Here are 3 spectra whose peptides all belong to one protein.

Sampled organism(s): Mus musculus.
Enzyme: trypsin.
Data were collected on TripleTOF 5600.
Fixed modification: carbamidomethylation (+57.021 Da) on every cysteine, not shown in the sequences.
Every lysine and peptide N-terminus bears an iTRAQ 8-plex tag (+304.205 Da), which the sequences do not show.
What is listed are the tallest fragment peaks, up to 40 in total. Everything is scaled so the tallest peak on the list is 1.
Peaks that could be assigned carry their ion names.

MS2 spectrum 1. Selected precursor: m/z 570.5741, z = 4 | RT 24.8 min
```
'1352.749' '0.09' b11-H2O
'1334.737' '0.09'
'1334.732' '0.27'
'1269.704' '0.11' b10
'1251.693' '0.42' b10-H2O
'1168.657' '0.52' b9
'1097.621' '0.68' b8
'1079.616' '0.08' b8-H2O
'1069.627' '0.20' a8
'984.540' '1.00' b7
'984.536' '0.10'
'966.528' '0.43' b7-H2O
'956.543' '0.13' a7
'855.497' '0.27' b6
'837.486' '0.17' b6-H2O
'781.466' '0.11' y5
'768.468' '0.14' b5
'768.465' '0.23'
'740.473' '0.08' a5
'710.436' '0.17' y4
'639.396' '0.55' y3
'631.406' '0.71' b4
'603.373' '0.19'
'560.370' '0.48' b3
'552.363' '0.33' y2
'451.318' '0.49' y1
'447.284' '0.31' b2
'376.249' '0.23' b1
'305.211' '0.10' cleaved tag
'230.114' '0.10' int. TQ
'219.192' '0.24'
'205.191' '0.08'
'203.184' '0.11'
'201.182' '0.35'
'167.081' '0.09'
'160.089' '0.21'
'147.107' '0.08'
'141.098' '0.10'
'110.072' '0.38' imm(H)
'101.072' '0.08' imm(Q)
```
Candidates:
1) AALAHSEIATTQAASTK | secure, 99%

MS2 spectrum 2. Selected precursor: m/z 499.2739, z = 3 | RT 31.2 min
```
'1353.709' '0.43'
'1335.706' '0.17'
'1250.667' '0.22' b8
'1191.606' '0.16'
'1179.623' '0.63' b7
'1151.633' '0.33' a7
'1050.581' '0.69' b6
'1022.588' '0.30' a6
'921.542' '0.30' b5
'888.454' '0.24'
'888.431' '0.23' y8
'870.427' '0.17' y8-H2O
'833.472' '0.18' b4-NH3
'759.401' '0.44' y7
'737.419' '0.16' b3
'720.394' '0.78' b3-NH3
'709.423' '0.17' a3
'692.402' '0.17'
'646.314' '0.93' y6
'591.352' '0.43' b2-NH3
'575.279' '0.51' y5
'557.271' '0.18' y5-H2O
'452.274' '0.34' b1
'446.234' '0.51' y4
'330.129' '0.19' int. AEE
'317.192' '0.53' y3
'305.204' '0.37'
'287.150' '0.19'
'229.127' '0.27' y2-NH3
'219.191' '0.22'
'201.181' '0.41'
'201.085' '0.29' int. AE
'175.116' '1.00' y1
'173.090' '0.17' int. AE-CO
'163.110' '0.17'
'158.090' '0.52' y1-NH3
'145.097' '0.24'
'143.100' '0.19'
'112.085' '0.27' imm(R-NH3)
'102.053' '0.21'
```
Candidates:
1) FRELAEEAAR | secure, 99%

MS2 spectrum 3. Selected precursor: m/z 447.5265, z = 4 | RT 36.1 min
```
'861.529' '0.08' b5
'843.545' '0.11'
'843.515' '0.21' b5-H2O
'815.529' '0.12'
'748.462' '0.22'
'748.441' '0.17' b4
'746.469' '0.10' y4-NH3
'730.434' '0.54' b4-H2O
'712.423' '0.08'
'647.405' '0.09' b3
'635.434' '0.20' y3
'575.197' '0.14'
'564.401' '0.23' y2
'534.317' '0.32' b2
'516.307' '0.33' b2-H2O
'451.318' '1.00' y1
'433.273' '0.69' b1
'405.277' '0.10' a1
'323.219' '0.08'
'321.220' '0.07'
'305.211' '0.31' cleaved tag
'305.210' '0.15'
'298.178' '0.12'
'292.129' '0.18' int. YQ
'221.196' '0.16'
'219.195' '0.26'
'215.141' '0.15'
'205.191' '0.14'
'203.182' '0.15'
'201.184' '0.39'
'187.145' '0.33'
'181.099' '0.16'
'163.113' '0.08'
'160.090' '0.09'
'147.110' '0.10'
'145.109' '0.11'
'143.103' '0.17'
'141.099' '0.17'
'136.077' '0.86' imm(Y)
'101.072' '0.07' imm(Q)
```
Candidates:
1) QTLTIYQALK | secure, 99%

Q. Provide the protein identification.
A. Plectin (Plec, Q9QXS1).